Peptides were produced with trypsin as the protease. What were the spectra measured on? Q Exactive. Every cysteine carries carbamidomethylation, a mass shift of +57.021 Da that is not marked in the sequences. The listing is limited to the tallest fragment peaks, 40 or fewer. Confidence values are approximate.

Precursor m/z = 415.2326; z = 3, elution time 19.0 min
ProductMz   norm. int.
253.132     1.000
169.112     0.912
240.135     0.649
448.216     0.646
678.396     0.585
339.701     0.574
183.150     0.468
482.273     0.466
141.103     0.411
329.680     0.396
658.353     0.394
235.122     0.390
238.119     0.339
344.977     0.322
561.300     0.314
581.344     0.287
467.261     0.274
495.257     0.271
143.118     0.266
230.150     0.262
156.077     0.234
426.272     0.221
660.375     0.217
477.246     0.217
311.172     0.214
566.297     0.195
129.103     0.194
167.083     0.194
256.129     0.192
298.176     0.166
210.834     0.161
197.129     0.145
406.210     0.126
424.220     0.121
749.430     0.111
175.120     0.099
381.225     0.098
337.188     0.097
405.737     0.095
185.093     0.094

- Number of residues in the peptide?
  Peptide length = 13 residues.

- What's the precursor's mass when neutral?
  That works out to 1242.676 Da: (m/z − 1.00728) × 3.

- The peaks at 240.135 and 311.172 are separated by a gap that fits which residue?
  The residue matching the gap of 71.037 is alanine (A), residue mass 71.037.

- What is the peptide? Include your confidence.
  APAAPSAPVTKPH (0.99)

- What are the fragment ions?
  141.103: a_2
156.077: y_1
167.083: int. PS-H2O
185.093: int. PS
197.129: int. PV
230.150: int. TK
235.122: y_2-H2O
238.119: int. APS-H2O
240.135: b_3
253.132: y_2
256.129: int. APS
298.176: int. PVT
311.172: b_4
337.188: int. PAAP
339.701: y_6^2
381.225: y_3
424.220: int. PAAPS
426.272: int. PVTK
467.261: y_9^2
477.246: b_6-H2O
482.273: y_4
495.257: b_6
566.297: b_7
581.344: y_5
678.396: y_6
749.430: y_7

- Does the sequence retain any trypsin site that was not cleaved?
  Zero.

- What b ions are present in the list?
  b3, b4, b6 and b7.